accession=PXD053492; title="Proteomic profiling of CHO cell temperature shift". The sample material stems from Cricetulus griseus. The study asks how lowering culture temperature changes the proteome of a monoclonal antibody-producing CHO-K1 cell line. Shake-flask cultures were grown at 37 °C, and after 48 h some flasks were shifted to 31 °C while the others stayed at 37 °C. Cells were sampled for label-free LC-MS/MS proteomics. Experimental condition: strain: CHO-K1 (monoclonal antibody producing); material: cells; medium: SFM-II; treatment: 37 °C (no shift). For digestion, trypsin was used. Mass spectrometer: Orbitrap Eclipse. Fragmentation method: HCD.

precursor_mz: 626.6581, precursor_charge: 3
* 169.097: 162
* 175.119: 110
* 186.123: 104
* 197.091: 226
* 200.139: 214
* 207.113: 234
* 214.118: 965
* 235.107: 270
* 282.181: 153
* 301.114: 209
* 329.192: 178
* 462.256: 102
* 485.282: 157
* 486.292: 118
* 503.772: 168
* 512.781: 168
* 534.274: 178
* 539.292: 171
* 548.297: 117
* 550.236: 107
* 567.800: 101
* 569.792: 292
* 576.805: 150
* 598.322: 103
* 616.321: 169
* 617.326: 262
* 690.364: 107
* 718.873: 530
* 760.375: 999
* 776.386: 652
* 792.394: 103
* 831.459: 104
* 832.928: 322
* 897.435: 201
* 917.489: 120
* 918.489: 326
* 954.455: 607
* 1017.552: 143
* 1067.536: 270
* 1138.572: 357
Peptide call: VNIDGGAIALGHPLGASGCR
How sure: very strong
Mods: none | Molecular formula: C79H132N26O25S | Intensity explained: 65%
Fragment assignments: 175.119 -> y(1), 550.236 -> y(6), 760.375 -> y(8), 897.435 -> y(9), 954.455 -> y(10), 1067.536 -> y(11), 534.274 -> y(11)++, 1138.572 -> y(12), 569.792 -> y(12)++, 690.364 -> y(15)++, 718.873 -> y(16)++, 776.386 -> y(17)++, 832.928 -> y(18)++, 214.118 -> b(2), 617.326 -> y(13)-H2O++, 197.091 -> b(2)-NH3, 186.123 -> a(2), 301.114 -> DGGA internal